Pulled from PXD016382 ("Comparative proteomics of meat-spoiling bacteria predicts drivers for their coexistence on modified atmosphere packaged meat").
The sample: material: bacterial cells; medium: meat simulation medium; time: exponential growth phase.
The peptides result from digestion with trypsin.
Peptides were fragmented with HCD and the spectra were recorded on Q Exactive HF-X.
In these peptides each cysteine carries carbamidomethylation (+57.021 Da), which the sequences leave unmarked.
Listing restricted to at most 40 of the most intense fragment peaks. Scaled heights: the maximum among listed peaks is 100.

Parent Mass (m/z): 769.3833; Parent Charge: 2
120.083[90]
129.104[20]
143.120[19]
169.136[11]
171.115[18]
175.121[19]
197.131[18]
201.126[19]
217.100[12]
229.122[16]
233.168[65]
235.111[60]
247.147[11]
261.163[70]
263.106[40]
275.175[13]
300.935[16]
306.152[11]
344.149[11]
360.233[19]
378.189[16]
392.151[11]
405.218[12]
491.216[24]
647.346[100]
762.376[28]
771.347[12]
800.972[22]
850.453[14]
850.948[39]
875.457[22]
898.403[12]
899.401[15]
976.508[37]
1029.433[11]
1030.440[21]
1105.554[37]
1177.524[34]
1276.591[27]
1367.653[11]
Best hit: VAN[Deamidated]FETLDPLMMR, probability 98%
Chemical formula: C67H108N16O21S2 | Mass error: +13.3 ppm | Intensity explained: 37% | Bond coverage: 7 of 12 | Neutral mass: 1536.752 Da | Order taken from the database: V1-A2, N3-F4, P9-M12
Ions assigned:
Imm-F: 120.083
a2: 143.120
b2: 171.115
y1: 175.121
N[Deamidated]FE internal: 392.151
y5: 647.346
y6: 762.376
y7: 875.457
y8: 976.508
y9: 1105.554
y11: 1367.653